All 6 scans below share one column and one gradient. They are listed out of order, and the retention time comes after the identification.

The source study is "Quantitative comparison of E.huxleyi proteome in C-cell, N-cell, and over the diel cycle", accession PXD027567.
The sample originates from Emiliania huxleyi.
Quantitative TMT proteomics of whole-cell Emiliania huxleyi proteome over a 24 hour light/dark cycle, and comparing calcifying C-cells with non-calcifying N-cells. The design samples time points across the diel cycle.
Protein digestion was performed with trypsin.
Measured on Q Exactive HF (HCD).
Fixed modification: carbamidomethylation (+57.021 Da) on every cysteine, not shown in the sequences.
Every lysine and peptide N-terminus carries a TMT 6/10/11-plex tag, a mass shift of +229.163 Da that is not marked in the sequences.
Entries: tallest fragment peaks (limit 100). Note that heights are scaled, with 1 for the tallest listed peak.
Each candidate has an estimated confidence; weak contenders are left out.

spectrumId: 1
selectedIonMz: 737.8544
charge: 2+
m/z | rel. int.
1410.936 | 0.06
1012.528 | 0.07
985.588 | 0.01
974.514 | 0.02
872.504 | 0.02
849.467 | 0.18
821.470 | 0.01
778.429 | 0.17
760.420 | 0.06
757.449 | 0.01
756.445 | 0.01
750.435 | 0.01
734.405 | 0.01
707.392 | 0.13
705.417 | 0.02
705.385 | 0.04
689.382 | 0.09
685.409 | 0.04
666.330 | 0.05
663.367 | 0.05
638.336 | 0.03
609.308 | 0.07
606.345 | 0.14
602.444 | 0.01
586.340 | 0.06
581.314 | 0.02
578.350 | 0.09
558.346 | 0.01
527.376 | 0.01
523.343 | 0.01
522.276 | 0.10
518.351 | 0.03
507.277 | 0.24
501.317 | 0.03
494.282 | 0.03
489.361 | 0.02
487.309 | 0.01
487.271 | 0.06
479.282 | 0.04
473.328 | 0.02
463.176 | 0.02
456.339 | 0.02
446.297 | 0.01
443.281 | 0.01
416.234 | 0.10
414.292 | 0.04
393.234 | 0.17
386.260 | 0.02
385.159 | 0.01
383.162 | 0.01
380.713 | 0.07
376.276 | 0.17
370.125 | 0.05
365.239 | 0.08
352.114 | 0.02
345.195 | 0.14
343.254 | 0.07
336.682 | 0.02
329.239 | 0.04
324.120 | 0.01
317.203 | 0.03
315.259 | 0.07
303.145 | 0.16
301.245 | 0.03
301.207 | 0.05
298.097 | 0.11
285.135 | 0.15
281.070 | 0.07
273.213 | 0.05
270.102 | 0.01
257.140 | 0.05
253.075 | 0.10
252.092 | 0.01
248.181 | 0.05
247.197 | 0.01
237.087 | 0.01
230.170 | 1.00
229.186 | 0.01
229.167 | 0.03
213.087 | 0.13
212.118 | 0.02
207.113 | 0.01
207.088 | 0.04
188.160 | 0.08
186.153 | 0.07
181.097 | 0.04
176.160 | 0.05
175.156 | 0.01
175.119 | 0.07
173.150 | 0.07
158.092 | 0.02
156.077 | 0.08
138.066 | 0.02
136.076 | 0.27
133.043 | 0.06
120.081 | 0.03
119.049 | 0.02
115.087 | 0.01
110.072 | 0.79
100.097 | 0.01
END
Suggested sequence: YNVTAAYCHF
Est. probability: 0.99
Close rivals: n/a
Ion assignments:
- 230.170: tag ion
- 110.072: H immonium
- 136.076: Y immonium
- 507.277: b2
- 849.467: b6
- 778.429: b5
- 393.234: b1
- 303.145: y2
- 285.135: y2-18
- 606.345: b3
- 707.392: b4
- 578.350: a3
- 689.382: b4-18
- 365.239: a1
- 1012.528: b7
- 133.043: C(cam) immonium
- 760.420: b5-18
- 479.282: a2
- 120.081: F immonium
- 463.176: y3
- 750.435: a5
- 821.470: a6
Eluted at 128.4 min

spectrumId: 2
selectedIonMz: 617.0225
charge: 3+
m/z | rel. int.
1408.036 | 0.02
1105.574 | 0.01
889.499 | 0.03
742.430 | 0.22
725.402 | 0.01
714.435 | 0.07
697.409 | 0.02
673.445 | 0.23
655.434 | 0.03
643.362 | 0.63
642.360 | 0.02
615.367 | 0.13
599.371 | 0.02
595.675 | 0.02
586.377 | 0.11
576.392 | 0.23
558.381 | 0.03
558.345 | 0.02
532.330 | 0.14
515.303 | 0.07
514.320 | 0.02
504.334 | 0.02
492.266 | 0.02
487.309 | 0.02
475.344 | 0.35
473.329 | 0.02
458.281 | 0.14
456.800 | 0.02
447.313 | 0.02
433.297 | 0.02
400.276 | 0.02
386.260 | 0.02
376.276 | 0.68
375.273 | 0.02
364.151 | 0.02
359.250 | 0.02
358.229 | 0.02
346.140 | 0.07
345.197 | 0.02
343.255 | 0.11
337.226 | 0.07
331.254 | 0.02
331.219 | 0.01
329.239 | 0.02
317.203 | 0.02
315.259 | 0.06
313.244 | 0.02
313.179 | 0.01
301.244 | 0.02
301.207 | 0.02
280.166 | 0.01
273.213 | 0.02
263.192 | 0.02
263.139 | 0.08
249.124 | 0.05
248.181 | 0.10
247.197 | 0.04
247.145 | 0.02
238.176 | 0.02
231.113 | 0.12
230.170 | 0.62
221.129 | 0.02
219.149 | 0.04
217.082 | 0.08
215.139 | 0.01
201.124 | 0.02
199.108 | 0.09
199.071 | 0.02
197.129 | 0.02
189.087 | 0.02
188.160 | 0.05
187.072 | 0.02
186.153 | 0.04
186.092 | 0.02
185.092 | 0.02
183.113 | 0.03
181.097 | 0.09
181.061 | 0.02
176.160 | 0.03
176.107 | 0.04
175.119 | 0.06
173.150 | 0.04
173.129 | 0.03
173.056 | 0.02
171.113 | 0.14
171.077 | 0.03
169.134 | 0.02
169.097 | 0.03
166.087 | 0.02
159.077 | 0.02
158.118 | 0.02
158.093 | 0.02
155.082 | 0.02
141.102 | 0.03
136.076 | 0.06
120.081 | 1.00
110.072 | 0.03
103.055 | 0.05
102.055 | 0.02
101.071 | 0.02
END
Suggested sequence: LN[Deamidated]GQVFTDAPTVK
Est. probability: 0.99
Close rivals: n/a
Ion assignments:
- 120.081: F immonium
- 376.276: y1
- 643.362: b4
- 230.170: tag ion
- 475.344: y2
- 576.392: y3
- 673.445: y4
- 742.430: b5
- 458.281: b2
- 171.113: internal-PT-28
- 615.367: a4
- 231.113: internal-FT-18
- 343.255: b1
- 199.108: internal-PT
- 181.097: internal-PT-18
- 217.082: internal-TD
- 346.140: internal-FTD-18
- 714.435: a5
- 337.226: y4^2+
- 515.303: b3
- 315.259: a1
- 249.124: internal-FT
- 219.149: internal-VF-28
- 183.113: internal-TV-18
- 173.129: internal-TV-28
- 655.434: y4-18
- 141.102: internal-AP-28
- 169.097: internal-AP
- 889.499: b6
- 558.381: y3-18
- 359.250: y1-17
- 199.071: internal-TD-18
- 189.087: internal-TD-28
- 247.145: internal-VF
- 364.151: internal-FTD
- 487.309: a3
- 201.124: internal-TV
- 101.071: Q immonium
- 221.129: internal-FT-28
- 187.072: internal-DA
- 238.176: y2^2+
- 173.056: internal-N[Deamidated]G
- 159.077: internal-DA-28
- 1105.574: b8
- 725.402: b5-17
Eluted at 162.7 min

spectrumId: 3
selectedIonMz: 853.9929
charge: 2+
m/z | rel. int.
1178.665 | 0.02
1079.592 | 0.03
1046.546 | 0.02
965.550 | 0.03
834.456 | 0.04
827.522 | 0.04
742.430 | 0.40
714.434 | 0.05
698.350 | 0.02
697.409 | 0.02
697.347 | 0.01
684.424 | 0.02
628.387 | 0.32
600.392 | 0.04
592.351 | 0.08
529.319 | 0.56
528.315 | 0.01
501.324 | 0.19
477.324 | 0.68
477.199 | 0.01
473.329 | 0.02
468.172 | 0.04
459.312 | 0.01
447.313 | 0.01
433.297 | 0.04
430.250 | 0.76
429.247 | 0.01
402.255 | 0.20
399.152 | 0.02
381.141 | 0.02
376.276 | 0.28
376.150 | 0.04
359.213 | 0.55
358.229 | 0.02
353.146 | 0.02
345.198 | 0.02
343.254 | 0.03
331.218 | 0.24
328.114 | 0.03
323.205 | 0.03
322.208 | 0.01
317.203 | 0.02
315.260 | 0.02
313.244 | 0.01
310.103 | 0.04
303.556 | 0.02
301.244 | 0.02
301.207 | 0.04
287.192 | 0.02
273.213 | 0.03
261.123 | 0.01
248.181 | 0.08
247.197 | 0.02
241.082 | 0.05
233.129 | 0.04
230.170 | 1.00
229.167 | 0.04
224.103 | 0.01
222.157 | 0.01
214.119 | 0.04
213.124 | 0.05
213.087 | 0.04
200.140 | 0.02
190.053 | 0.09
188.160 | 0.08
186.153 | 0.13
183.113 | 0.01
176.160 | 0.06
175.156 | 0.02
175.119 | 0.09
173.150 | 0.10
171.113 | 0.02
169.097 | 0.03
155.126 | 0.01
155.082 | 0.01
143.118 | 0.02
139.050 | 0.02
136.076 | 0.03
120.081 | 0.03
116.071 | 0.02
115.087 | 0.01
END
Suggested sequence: EAVVNIPYDTK
Est. probability: 0.99
Close rivals: n/a
Ion assignments:
- 230.170: tag ion
- 430.250: b2
- 477.324: y2
- 529.319: b3
- 359.213: b1
- 742.430: b5
- 628.387: b4
- 376.276: y1
- 331.218: a1
- 402.255: a2
- 501.324: a3
- 592.351: y3
- 714.434: a5
- 376.150: internal-PYD
- 600.392: a4
- 214.119: internal-VN
- 233.129: internal-PY-28
- 834.456: y5-18
- 136.076: Y immonium
- 965.550: y6
- 1079.592: y7
- 171.113: internal-AV
- 143.118: internal-AV-28
- 1178.665: y8
- 261.123: internal-PY
- 477.199: internal-PYDT
- 459.312: y2-18
Eluted at 141.2 min

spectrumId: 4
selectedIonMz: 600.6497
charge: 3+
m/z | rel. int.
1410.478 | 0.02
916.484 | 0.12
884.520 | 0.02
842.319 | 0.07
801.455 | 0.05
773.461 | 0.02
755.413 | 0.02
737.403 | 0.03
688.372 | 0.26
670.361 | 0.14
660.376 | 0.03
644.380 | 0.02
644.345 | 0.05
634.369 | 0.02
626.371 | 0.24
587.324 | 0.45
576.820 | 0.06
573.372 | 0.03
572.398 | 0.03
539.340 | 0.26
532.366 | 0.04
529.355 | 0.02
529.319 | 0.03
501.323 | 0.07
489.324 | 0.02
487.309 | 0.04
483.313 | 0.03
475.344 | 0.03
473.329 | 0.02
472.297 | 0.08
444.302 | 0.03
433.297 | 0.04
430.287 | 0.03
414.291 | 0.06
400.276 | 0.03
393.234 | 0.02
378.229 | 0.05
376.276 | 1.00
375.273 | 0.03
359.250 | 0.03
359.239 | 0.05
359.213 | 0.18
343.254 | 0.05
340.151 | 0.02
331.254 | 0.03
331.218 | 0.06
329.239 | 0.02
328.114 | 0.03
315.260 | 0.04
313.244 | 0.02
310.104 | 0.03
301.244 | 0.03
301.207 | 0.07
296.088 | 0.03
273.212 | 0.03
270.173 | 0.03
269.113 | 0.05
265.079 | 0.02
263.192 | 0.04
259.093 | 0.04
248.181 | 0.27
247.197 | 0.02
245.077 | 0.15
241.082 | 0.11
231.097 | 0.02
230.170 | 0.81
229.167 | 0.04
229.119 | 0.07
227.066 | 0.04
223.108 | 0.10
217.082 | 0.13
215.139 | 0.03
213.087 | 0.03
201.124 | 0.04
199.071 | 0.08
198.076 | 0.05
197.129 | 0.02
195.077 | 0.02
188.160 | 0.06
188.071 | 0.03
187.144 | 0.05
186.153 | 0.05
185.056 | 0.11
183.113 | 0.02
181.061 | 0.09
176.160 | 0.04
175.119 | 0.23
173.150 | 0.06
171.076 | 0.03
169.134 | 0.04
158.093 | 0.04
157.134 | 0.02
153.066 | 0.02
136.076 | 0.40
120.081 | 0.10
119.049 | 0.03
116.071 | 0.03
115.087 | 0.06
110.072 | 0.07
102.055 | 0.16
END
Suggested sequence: ELDTLDEESYK
Est. probability: 0.99
Close rivals: n/a
Ion assignments:
- 376.276: y1
- 230.170: tag ion
- 587.324: b3
- 136.076: Y immonium
- 539.340: y2
- 688.372: b4
- 626.371: y3
- 359.213: b1
- 102.055: E immonium
- 245.077: internal-DE
- 670.361: b4-18
- 217.082: internal-DT
- 916.484: b6
- 241.082: internal-EE-18
- 472.297: b2
- 199.071: internal-DT-18
- 229.119: internal-LD
- 331.218: a1
- 187.144: internal-TL-28
- 801.455: b5
- 227.066: internal-DE-18
- 201.124: internal-LD-28
- 259.093: internal-EE
- 215.139: internal-TL
- 359.250: y1-17
- 737.403: y4-18
- 270.173: y2^2+
- 444.302: a2
- 660.376: a4
- 197.129: internal-TL-18
- 755.413: y4
- 231.097: internal-EE-28
- 773.461: a5
Eluted at 131.2 min

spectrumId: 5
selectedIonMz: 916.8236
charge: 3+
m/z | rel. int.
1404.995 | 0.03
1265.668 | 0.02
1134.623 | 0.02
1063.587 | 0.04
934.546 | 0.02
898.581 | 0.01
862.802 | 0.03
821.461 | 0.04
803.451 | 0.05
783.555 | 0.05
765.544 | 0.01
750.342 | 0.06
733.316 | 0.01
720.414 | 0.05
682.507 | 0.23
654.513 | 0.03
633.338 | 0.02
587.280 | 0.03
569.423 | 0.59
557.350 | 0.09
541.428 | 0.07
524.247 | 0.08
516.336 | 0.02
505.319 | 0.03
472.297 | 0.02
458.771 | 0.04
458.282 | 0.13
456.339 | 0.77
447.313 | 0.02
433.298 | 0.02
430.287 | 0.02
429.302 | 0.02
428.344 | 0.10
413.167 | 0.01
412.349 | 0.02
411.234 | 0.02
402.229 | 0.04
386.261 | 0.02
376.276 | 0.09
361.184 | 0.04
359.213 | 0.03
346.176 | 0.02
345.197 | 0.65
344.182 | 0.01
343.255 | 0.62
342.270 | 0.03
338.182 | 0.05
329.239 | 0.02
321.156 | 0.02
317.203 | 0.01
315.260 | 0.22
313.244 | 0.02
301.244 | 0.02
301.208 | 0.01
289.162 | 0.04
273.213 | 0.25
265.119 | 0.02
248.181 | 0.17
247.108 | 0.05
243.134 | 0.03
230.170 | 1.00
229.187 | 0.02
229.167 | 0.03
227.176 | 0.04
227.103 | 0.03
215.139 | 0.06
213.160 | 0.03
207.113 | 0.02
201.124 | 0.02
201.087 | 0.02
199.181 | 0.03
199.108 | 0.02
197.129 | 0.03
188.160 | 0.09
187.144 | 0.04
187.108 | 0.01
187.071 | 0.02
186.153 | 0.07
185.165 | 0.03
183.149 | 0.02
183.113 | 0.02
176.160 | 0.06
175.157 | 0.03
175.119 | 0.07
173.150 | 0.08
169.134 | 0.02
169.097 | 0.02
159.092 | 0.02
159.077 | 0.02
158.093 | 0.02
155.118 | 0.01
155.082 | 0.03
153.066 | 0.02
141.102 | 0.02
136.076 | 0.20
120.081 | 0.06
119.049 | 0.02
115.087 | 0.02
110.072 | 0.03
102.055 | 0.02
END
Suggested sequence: N[Deamidated]LVYTLEAYSVSAKPEGERY
Est. probability: 0.99
Close rivals: n/a
Ion assignments:
- 230.170: tag ion
- 345.197: b1
- 136.076: Y immonium
- 458.282: b2
- 557.350: b3
- 524.247: y4
- 750.342: y6
- 803.451: b5-18
- 720.414: b4
- 338.182: y2
- 821.461: b5
- 1063.587: b7
- 321.156: y2-17
- 516.336: internal-SAK
- 1134.623: b8
- 1265.668: y9
- 102.055: E immonium
- 934.546: b6
- 430.287: a2
- 633.338: y9^2+
- 733.316: y6-17
- 413.167: internal-PEGE
- 317.203: a1
- 344.182: internal-TLE
Eluted at 208.7 min

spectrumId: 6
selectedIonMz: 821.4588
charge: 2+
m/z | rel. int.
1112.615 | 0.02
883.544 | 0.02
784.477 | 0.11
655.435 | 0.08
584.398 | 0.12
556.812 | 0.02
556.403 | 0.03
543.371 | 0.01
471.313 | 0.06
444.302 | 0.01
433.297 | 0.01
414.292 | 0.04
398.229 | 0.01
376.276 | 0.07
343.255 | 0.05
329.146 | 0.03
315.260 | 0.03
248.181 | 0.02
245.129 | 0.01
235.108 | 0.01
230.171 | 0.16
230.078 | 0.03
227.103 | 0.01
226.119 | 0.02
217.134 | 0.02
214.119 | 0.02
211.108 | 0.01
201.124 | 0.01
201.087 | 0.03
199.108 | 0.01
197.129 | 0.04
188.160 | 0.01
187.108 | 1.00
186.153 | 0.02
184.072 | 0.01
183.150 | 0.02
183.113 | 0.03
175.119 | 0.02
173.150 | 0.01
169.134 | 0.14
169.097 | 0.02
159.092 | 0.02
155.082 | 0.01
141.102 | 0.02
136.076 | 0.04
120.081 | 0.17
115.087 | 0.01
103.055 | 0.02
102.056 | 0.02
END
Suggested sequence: LAGLAEVNDFPVPA
Est. probability: 0.99
Close rivals: n/a
Ion assignments:
- 187.108: y2
- 120.081: F immonium
- 230.171: tag ion
- 169.134: internal-PV-28
- 584.398: b4
- 784.477: b6
- 655.435: b5
- 471.313: b3
- 343.255: b1
- 197.129: internal-PV
- 414.292: b2
- 329.146: internal-VND
- 201.087: internal-AE
- 556.403: a4
- 230.078: internal-ND
- 315.260: a1
- 102.056: E immonium
- 169.097: y2-18
- 883.544: b7
- 1112.615: b9
- 217.134: internal-FP-28
- 214.119: internal-VN
- 245.129: internal-FP
Eluted at 224.5 min